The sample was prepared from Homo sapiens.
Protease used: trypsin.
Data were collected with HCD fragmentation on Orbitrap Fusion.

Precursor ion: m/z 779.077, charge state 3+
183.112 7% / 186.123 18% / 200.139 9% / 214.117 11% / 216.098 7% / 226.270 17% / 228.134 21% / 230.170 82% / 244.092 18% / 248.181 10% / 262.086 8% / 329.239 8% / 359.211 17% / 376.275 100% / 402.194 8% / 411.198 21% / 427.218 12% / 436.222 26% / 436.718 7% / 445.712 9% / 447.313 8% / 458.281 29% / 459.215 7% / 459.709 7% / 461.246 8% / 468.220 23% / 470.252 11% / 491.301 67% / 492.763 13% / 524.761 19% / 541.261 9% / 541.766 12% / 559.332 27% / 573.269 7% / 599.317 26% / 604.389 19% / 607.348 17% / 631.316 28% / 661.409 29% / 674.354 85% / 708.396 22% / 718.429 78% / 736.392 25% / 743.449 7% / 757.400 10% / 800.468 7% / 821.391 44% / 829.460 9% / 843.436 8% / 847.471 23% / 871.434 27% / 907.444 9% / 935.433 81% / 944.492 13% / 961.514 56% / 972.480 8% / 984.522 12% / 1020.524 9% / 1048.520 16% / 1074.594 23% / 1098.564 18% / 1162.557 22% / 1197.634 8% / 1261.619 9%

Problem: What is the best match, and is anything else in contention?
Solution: (tmt)-EVTDM(ox)NLNVINEGGIDK(tmt) (confidence 0.99)

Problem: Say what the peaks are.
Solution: int(NV-CO) at 186.123, int(NL-CO) at 200.139, int(NV) at 214.117, int(NE-CO) at 216.098, int(NL) at 228.134, intact tag at 230.170, int(NE) at 244.092, int(M(ox)N) at 262.086, b1 at 359.211, y1 at 376.275, b2 at 458.281, y2 at 491.301, b3 at 559.332, y3 at 604.389, y4 at 661.409, b4 at 674.354, y5 at 718.429, b5 at 821.391, y6-H2O at 829.460, y6 at 847.471, b6-CH4SO at 871.434, a6 at 907.444, b6 at 935.433, y7-NH3 at 944.492, y7 at 961.514, b7-CH4SO at 984.522, a7 at 1020.524, b7 at 1048.520, y8 at 1074.594, b8-CH4SO at 1098.564, b8 at 1162.557, b9-CH4SO at 1197.634, b9 at 1261.619

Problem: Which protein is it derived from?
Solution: Protein Niban 2 (NIBAN2, Q96TA1), residues 368 to 384.